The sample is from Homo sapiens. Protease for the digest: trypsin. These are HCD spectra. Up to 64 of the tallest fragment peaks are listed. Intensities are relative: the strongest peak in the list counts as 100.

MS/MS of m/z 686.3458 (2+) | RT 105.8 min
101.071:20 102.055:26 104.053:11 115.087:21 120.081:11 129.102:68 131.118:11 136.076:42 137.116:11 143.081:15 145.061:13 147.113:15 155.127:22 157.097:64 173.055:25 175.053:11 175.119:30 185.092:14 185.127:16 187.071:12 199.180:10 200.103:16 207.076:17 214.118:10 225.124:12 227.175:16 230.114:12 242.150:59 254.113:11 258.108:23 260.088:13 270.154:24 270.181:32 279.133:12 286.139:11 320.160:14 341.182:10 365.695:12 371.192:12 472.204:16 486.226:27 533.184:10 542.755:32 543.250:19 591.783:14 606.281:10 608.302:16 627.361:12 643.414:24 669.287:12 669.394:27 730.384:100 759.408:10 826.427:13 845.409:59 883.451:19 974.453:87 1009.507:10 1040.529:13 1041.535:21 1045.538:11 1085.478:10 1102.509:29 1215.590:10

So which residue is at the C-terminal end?
The residue is arginine (R).

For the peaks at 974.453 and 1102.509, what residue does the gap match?
The residue matching the gap of 128.056 is glutamine (Q), residue mass 128.059.

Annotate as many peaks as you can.
101.071 [immonium Q]; 102.055 [immonium E]; 115.087 [int AA-CO]; 129.102 [a(1)]; 143.081 [int AA]; 157.097 [b(1)]; 175.119 [y(1)]; 230.114 [int QE-CO]; 242.150 [int LQ]; 258.108 [int QE]; 270.181 [b(2)]; 365.695 [y(7)++]; 371.192 [int LQE]; 542.755 [y(10)-H2O++]; 543.250 [y(10)-NH3++]; 608.302 [y(11)++]; 730.384 [y(7)]; 845.409 [y(8)]; 974.453 [y(9)]; 1085.478 [y(10)-NH3]; 1102.509 [y(10)]; 1215.590 [y(11)]

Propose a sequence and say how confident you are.
1. [Carbamyl]-ILQEDPTNTAAR: firm

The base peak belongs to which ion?
That's y(7) at m/z 730.384, in other words the last 7 residues (PTNTAAR), charge 1+.